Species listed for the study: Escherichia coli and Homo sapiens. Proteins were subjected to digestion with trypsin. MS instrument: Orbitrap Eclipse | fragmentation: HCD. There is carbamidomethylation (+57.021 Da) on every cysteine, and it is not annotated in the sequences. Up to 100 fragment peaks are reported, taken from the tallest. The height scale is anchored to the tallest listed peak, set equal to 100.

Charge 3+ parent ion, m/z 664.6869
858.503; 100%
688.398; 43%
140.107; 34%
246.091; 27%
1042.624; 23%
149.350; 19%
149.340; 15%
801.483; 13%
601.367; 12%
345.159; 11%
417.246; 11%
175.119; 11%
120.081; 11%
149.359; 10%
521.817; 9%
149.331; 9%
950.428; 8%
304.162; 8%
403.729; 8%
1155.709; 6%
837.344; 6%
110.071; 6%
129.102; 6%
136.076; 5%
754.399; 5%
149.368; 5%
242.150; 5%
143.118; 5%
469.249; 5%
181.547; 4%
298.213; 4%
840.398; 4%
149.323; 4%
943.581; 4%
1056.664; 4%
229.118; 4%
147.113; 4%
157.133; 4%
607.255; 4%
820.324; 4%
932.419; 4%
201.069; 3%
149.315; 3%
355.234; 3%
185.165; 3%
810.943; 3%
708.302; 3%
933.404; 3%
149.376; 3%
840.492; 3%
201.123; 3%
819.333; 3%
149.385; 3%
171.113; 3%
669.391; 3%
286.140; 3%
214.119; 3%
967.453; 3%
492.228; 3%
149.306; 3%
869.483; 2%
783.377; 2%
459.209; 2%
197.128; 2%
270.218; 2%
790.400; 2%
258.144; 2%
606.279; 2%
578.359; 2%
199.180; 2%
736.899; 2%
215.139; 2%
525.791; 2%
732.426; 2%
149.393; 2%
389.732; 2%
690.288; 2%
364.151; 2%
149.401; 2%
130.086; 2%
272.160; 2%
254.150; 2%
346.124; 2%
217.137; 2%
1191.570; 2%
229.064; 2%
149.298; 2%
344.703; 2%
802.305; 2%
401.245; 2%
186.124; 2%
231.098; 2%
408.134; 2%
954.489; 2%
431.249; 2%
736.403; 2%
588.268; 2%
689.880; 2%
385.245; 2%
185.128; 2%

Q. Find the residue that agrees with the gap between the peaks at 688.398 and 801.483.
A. A difference of 113.085 is observed; it matches leucine or isoleucine (L/I), residue mass 113.084.

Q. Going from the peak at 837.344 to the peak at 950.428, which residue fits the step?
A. The gap is 113.084, which matches leucine or isoleucine (L/I), residue mass 113.084.

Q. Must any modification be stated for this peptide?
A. Yes, the peptide is modified: propionylation on K9 and propionylation on K13.

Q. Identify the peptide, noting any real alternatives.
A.
1. MNVFDTELK[+56.0262]GLSK[+56.0262]IER	90%

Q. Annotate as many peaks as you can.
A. 175.12 y1, 304.16 y2, 417.25 y3, 601.37 y4, 688.40 y5, 344.70 y5++, 801.48 y6, 401.25 y6++, 858.50 y7, 1042.62 y8, 521.82 y8++, 1155.71 y9, 578.36 y9++, 246.09 b2, 345.16 b3, 492.23 b4, 607.26 b5, 708.30 b6, 837.34 b7, 950.43 b8, 1191.57 b10, 840.49 y7-H2O, 229.06 b2-NH3, 690.29 b6-H2O, 819.33 b7-H2O, 820.32 b7-NH3, 932.42 b8-H2O, 933.40 b8-NH3, 143.12 GL-CO internal, 171.11 GL internal, 186.12 NV-CO internal, 201.12 LS internal, 214.12 NV internal, 231.10 TE internal, 242.15 K[+56.0262]G internal, 254.15 SK[+56.0262]-H2O internal, 258.14 GLS internal, 270.22 LK[+56.0262]-CO internal, 272.16 SK[+56.0262] internal, 298.21 LK[+56.0262] internal, 346.12 DTE internal, 355.23 LK[+56.0262]G internal, 364.15 FDT internal, 385.25 LSK[+56.0262] internal, 459.21 DTEL internal, 120.08 imm. F

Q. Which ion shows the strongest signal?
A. The peak at m/z 858.503 comes from y7, that is, the last 7 residues (GLSKIER), charge 1+.

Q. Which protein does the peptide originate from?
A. Sarcoplasmic/endoplasmic reticulum calcium ATPase 2 (ATP2A2, P16615, Homo sapiens), residues 452 to 467.

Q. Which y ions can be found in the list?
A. y1, y2, y3, y4, y5, y6, y7, y8 and y9.

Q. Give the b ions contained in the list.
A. b2, b3, b4, b5, b6, b7, b8 and b10.